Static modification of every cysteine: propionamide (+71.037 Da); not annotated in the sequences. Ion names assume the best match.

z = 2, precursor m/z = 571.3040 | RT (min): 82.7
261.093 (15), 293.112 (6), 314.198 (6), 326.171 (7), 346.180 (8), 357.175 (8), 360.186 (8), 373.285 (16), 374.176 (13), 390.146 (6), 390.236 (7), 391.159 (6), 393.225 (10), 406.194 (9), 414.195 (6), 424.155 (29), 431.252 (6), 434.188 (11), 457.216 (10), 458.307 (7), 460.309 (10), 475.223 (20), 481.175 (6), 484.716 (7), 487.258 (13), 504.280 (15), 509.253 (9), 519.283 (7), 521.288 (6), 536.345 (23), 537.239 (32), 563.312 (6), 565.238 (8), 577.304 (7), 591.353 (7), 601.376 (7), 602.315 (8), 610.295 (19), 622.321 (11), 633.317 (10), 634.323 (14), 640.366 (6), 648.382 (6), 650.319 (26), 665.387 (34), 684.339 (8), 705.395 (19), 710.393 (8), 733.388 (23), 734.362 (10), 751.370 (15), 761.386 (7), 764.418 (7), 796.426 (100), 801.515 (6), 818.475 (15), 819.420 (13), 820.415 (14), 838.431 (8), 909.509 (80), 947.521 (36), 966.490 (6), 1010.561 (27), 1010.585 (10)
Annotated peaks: 346.180 b3, 373.285 y3, 374.176 internal LME, 390.236 internal YLI, 424.155 internal MEY, 475.223 internal TLME, 519.283 internal EYLI, 536.345 y4, 537.239 internal LMEY, 665.387 y5, 796.426 y6, 909.509 y7, 1010.561 y8
Best match: MTLMEYLIK (very strong)
PTMs: none
Molecular formula: C52H88N10O14S2
Monoisotopic mass: 1140.5923 Da
Cleavages seen: 6 of 8
From protein: Epsin-1 (EPN1, Q9Y6I3)
Residues: 78-86
Organism: Homo sapiens
Precursor neutral mass: 1140.593 Da
Cleavage: one end was not made by the enzyme
Order not shown by the fragments: L7-K9

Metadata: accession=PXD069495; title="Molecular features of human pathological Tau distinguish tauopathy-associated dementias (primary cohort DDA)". The biological material was derived from Homo sapiens. Recorded for this sample: material: cerebral cortex; clinical group: Alzheimer disease; extract: sarkosyl-insoluble fraction. Proteins were proteolysed with trypsin. Instrument | timsTOF Pro.